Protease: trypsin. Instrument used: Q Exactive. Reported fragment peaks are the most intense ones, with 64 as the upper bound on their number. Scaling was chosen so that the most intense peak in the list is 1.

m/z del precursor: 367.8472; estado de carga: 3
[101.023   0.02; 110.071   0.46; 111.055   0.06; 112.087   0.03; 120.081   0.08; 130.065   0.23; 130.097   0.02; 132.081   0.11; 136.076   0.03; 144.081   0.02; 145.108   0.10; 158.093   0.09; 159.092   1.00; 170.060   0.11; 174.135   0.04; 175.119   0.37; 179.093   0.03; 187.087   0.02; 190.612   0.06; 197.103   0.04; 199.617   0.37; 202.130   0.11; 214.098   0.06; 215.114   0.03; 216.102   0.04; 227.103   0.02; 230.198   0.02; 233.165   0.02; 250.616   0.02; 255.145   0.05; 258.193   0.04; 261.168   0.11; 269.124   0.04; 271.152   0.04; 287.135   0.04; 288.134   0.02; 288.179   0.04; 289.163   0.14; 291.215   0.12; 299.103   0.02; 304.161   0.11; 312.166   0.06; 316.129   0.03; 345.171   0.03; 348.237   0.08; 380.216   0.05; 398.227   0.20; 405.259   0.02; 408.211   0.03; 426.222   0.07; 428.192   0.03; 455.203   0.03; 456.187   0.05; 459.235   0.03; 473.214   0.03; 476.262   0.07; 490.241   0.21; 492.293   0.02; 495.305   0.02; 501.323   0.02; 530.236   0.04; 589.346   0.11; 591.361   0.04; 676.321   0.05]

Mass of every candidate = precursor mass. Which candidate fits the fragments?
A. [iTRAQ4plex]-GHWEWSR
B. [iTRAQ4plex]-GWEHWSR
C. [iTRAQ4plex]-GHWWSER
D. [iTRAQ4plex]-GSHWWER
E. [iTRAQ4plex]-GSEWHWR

It's D: [iTRAQ4plex]-GSHWWER. Ion types: b and y; matched: 2 for A, 2 for B, 3 for C, 7 for D and 3 for E.

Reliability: 90%
Explained peaks:
y1: 175.119
y2: 304.161
y3: 490.241
y4: 676.321
b1: 202.130
b2: 289.163
b3: 426.222
y1-NH3: 158.093
y2-NH3: 287.135
y3-NH3: 473.214
b2-H2O: 271.152
b3-H2O: 408.211
a1: 174.135
a2: 261.168
a3: 398.227
int. WE-CO: 288.134
int. WE: 316.129
immonium H: 110.071
immonium R-NH3: 112.087
immonium W: 159.092
cleaved tag: 145.108